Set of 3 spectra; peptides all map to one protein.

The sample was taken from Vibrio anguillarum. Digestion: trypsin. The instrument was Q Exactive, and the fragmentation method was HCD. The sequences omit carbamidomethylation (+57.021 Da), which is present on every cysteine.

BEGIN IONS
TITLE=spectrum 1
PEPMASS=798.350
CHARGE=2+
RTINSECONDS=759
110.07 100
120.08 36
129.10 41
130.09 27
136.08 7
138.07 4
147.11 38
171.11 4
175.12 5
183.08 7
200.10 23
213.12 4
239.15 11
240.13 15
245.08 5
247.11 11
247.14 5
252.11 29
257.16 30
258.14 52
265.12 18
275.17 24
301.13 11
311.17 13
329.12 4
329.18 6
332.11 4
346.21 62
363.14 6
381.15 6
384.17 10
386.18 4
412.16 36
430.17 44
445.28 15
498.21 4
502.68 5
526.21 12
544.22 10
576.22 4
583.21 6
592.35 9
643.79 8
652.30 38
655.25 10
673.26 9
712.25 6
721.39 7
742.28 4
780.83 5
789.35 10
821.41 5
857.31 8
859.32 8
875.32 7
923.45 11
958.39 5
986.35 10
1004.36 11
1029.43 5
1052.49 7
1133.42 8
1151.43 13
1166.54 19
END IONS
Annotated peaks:
147.11: y1
275.17: y2
346.21: y3
445.28: y4
592.35: y5
721.39: y6
923.45: y8
1052.49: y9
1166.54: y10
652.30: y11^2
430.17: b3
544.22: b4
673.26: b5
875.32: b7
1004.36: b8
502.68: b8^2
1151.43: b9
576.22: b9^2
129.10: y1-H2O
130.09: y1-NH3
257.16: y2-H2O
258.14: y2-NH3
329.18: y3-NH3
643.79: y11-NH3^2
412.16: b3-H2O
526.21: b4-H2O
655.25: b5-H2O
742.28: b6-H2O
857.31: b7-H2O
986.35: b8-H2O
1133.42: b9-H2O
265.12: a2
789.35: p-H2O^2
171.11: internal VA
200.10: internal AQ
245.08: internal DE
247.14: internal FV
252.11: internal HN
301.13: internal YH
332.11: internal ESD
363.14: internal HNE-H2O
381.15: internal HNE
110.07: imm H
120.08: imm F
136.08: imm Y
Match: EYHNESDEFVAQK
Conf.: fairly high, 90%

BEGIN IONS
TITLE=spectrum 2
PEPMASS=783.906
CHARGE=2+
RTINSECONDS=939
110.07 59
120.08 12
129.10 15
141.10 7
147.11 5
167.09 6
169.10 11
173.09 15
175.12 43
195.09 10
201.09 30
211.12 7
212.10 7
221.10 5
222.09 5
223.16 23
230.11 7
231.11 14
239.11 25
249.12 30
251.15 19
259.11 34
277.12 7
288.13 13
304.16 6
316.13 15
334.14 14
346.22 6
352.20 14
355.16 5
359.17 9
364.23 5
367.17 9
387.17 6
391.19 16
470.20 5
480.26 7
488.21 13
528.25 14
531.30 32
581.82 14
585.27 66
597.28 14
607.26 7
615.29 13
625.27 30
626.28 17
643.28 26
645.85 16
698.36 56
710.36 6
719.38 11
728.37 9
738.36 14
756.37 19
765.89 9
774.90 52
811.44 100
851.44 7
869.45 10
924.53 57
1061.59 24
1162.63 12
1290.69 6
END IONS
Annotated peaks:
175.12: y1
304.16: y2
391.19: y3
528.25: y4
585.27: y5
698.36: y6
811.44: y7
924.53: y8
1061.59: y9
531.30: y9^2
1162.63: y10
581.82: y10^2
1290.69: y12
645.85: y12^2
719.38: y13^2
277.12: b2
334.14: b3
643.28: b6
756.37: b7
869.45: b8
259.11: b2-H2O
316.13: b3-H2O
387.17: b4-H2O
488.21: b5-H2O
625.27: b6-H2O
738.36: b7-H2O
851.44: b8-H2O
249.12: a2
615.29: a6
728.37: a7
774.90: p-H2O^2
167.09: internal GH-CO
173.09: internal AT
195.09: internal GH
211.12: internal TH-CO
212.10: internal GAT-H2O
221.10: internal TH-H2O
223.16: internal HI-CO
230.11: internal GAT
239.11: internal TH
251.15: internal HI
352.20: internal THI
364.23: internal HII
367.17: internal GATH
110.07: imm H
120.08: imm F
Match: EFGATHIIIGHSER
Conf.: high, 99%

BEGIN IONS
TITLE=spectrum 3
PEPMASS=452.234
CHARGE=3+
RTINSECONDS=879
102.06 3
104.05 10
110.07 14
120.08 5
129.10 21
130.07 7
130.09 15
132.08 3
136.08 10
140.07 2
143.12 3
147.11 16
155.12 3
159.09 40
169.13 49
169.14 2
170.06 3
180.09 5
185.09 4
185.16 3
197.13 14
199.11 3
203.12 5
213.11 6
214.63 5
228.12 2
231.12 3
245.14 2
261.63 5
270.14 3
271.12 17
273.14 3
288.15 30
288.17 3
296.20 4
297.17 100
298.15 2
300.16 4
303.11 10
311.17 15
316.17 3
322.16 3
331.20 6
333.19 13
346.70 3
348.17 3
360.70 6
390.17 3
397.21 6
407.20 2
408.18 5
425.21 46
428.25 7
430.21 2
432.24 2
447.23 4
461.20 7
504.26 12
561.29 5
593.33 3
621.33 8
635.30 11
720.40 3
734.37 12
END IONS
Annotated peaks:
147.11: y1
333.19: y2
447.23: y3
504.26: y4
635.30: y5
734.37: y6
288.15: b2
425.21: b3
213.11: b3^2
261.63: b4^2
621.33: b5
311.17: b5^2
720.40: b6
360.70: b6^2
129.10: y1-H2O
130.09: y1-NH3
316.17: y2-NH3
430.21: y3-NH3
270.14: b2-H2O
271.12: b2-NH3
407.20: b3-H2O
408.18: b3-NH3
397.21: a3
593.33: a5
169.13: internal PV-CO
197.13: internal PV
203.12: internal VM-CO
231.12: internal VM
296.20: internal PVV
303.11: internal MGN
104.05: imm M
110.07: imm H
159.09: imm W
Match: MRHPVVMGNWK
Conf.: high, 99%

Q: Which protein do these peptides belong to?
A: Triosephosphate isomerase (tpiA, A0ABD4QYZ7).

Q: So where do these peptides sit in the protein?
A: MRHPVVMGNWK (1-11), EFGATHIIIGHSER (87-100), EYHNESDEFVAQK (102-114).

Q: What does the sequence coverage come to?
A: A total of 38 of 257 residues (15%).